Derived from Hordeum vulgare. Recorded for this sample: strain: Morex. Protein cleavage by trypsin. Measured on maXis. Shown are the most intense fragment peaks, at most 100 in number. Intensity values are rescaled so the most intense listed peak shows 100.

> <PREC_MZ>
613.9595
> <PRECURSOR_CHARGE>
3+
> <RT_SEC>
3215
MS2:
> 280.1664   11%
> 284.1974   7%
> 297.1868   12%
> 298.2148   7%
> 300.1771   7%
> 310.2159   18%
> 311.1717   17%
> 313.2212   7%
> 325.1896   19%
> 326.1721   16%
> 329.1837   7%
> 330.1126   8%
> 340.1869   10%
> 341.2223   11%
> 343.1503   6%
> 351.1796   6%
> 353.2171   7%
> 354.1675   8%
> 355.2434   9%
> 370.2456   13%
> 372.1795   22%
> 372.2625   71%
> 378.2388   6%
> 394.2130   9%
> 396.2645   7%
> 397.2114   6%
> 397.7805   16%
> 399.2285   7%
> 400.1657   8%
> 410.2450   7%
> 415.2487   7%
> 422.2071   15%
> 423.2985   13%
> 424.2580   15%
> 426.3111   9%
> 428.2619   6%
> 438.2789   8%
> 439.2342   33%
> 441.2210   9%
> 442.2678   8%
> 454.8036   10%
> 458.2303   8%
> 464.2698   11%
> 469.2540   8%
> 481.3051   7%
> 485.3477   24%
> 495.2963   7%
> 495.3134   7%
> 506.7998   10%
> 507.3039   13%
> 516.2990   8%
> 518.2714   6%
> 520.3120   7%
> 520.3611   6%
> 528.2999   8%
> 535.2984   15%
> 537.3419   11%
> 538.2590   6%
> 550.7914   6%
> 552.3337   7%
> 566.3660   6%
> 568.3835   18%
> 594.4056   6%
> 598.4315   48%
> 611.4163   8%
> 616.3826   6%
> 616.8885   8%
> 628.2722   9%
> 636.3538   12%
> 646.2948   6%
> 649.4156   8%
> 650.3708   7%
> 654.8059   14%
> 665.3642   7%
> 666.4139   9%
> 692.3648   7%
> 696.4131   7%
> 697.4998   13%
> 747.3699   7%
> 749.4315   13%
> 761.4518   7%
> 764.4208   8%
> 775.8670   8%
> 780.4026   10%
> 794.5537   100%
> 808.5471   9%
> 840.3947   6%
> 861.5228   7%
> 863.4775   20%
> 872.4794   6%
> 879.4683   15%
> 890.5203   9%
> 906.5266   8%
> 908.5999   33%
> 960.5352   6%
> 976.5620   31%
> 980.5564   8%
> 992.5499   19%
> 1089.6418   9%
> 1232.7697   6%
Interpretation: GHGVWHFDQMLLEEAA
ID confidence: 0.90
Modified residues: none; Calculated monoisotopic mass: 1838.8410 Da; Error: +8.5 ppm; Matched intensity: 3%; Cleavages seen: 4 of 15; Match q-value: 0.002; From protein: Ferritin (LOC123395254, A0A8I6XZU9); Position in protein: 239-254; Protein's organism: Hordeum vulgare; Observed mass: 1838.857 Da
Annotation:
mz,ion
351.1796,b4
646.2948,b11-NH3^2
654.8059,b11^2
775.8670,b13^2
840.3947,b14^2
Likely interfering peptide: LLSGVTIAHGGVIPNINPVLLPKK, 4+, precursor 613.38. Ions: y3 372.2625, y4 485.3477, y5 598.4315, y6 697.4998, y7 794.5537, y11 1232.7697